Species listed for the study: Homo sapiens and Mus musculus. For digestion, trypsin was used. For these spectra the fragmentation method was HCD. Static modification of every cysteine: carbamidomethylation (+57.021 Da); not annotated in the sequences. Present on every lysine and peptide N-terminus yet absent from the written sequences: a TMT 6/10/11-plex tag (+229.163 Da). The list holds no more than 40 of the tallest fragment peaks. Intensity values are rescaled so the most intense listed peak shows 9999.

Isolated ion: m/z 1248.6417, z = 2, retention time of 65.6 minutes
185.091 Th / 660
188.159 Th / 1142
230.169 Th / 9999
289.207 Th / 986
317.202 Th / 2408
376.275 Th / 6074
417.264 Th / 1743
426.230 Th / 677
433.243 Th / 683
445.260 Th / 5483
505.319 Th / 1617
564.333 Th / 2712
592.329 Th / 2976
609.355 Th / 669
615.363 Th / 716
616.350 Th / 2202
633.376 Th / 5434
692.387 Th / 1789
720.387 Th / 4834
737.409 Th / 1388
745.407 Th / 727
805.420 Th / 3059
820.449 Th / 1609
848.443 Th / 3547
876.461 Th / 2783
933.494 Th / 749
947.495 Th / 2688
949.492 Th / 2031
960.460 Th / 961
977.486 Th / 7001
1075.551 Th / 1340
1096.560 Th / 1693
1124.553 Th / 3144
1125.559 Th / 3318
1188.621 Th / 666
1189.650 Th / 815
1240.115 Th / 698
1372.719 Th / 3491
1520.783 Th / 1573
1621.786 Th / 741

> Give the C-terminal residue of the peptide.
Lysine, K.

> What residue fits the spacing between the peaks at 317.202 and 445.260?
A gap of 128.058 fits glutamine (Q), residue mass 128.059.

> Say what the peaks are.
376.275  y1
505.319  y2
633.376  y3
805.420  y5
876.461  y6
947.495  y7
1075.551  y8
1372.719  y11
317.202  b1
445.260  b2
592.329  b3
720.387  b4
848.443  b5
977.486  b6
1124.553  b7
615.363  y3-18
616.350  y3-17
960.460  b6-17
289.207  a1
417.264  a2
564.333  a3
692.387  a4
820.449  a5
949.492  a6
1096.560  a7
1240.115  prec-17^2+
185.091  internal PS
426.230  internal PSLQ
230.169  intact tag
1125.559  b7 M+1

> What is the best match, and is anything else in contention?
SQFQQEFPSLQAAGDQEK
Est. probability: 99%
Also possible: none in contention

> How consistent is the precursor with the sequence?
The expected m/z is 1248.6422, making the error -0.4 ppm.

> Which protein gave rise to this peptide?
Protein PRRC2C (PRRC2C, Q9Y520, Homo sapiens), residues 137 to 154; it is shared, with other genes numbering 1.

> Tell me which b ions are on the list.
b1, b2, b3, b4, b5, b6 and b7.

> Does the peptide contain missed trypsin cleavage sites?
No.